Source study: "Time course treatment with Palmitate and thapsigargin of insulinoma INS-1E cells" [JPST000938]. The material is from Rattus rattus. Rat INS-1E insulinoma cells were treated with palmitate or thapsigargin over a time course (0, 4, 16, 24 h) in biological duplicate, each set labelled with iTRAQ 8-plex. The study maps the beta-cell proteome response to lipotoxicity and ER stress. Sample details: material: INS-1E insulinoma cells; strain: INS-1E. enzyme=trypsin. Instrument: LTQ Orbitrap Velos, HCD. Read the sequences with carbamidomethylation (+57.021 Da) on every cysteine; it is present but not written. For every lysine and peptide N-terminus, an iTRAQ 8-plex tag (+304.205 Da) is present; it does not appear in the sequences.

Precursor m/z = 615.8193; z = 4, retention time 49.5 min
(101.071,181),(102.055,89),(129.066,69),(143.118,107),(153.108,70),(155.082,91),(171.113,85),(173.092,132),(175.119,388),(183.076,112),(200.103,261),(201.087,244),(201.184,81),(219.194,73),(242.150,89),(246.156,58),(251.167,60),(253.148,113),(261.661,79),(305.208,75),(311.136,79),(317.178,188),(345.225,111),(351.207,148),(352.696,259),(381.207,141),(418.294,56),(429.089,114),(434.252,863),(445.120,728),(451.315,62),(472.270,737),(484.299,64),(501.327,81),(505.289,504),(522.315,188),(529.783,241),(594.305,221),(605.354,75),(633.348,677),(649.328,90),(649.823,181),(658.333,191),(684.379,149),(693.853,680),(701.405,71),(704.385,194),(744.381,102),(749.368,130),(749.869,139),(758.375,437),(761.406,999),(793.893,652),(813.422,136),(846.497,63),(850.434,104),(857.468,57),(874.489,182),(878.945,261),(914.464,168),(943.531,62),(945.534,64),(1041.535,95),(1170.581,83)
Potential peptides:
1) EAQAGLAEAQEDLEAERVAR: 99%
Modifications: only the fixed ones | Formula: C95[13C]7H170N31[15N]O38 | Mass error: -3.2 ppm | Share of listed intensity explained: 83% | Backbone bonds with an ion: 17 of 19 | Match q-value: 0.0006 | Order taken from the database: L13-E14, A15-E16
Matched peaks: {"immonium Q": 101.071, "immonium E": 102.055, "internal AG": 129.066, "internal GL-CO": 143.118, "internal GL": 171.113, "internal AE-CO": 173.092, "y1": 175.119, "internal AE-H2O": 183.076, "internal AQ": 200.103, "internal AE": 201.087, "internal AGL": 242.150, "y2": 246.156, "y4(2+)": 251.167, "intact tag": 305.208, "y3": 345.225, "y6(2+)": 351.207, "b1": 434.252, "y8(2+)": 472.270, "y4-NH3": 484.299, "y4": 501.327, "b2": 505.289, "y9(2+)": 529.783, "y10(2+)": 594.305, "a3": 605.354, "b3": 633.348, "y11-H2O(2+)": 649.328, "y11-NH3(2+)": 649.823, "y11(2+)": 658.333, "y6-NH3": 684.379, "y12(2+)": 693.853, "y6": 701.405, "b4": 704.385, "b5-NH3": 744.381, "y13-H2O(2+)": 749.368, "y13-H2O(2+) isotope": 749.869, "y13(2+)": 758.375, "b5": 761.406, "y14(2+)": 793.893, "y7-NH3": 813.422, "a6": 846.497, "y15(2+)": 850.434, "b6-NH3": 857.468, "b6": 874.489, "y16(2+)": 878.945, "y17(2+)": 914.464, "y8": 943.531, "b7": 945.534, "y9-NH3": 1041.535, "y10-NH3": 1170.581}